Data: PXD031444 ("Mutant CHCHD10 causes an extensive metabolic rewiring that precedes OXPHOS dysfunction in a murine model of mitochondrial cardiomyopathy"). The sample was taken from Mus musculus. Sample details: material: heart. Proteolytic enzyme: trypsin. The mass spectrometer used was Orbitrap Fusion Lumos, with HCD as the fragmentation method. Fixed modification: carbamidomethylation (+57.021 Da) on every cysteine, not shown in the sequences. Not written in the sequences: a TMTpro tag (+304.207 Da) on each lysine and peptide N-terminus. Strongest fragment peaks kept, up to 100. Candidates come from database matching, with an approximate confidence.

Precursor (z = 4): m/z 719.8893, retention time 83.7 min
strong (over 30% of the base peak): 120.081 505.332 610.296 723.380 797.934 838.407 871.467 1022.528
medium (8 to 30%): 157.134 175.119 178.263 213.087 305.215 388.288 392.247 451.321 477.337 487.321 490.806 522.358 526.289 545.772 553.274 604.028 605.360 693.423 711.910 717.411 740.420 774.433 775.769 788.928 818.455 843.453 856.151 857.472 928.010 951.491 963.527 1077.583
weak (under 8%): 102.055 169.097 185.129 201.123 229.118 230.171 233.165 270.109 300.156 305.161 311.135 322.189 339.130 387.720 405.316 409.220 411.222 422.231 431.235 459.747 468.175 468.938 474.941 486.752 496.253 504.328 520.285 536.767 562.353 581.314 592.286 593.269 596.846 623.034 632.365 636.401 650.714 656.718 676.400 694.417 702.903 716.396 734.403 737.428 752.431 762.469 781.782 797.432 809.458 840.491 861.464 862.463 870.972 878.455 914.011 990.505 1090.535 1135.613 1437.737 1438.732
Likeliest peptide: SIPDGSEKGDFIALDLGGSSFR
Estimated probability: 99%
Monoisotopic mass: 2875.5213 Da | Mass error: +2.4 ppm | Share of listed intensity explained: 72% | Cleavages seen: 20 of 21 | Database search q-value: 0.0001 | Neutral mass: 2875.528 Da | Order not fixed by the main ion series: P3-D4
Labelled peaks: imm. E 102.055 | imm. F 120.081 | int. IA-CO 157.134 | y1 175.119 | int. IA 185.129 | int. LD-CO 201.123 | int. PD 213.087 | int. LD 229.118 | int. PDG 270.109 | int. ALD 300.156 | y2-NH3 305.161 | tag ion 305.215 | y2 322.189 | b1 392.247 | y3 409.220 | a2 477.337 | b2-H2O 487.321 | y4 496.253 | b2 505.332 | y5 553.274 | int. EK 562.353 | y6-H2O 592.286 | y6-NH3 593.269 | int. KGD 605.360 | y6 610.296 | b8-H2O²⁺ 702.903 | b8²⁺ 711.910 | b4 717.411 | y7 723.380 | int. EKGD 734.403 | b9²⁺ 740.420 | int. KGDF 752.431 | b5 774.433 | b10-H2O²⁺ 788.928 | b10²⁺ 797.934 | y8 838.407 | b6-H2O 843.453 | b6 861.464 | b11-H2O²⁺ 862.463 | b11²⁺ 871.467 | b12²⁺ 928.010 | y9 951.491 | b13²⁺ 963.527 | b7 990.505 | y10 1022.528 | b15²⁺ 1077.583 | y11 1135.613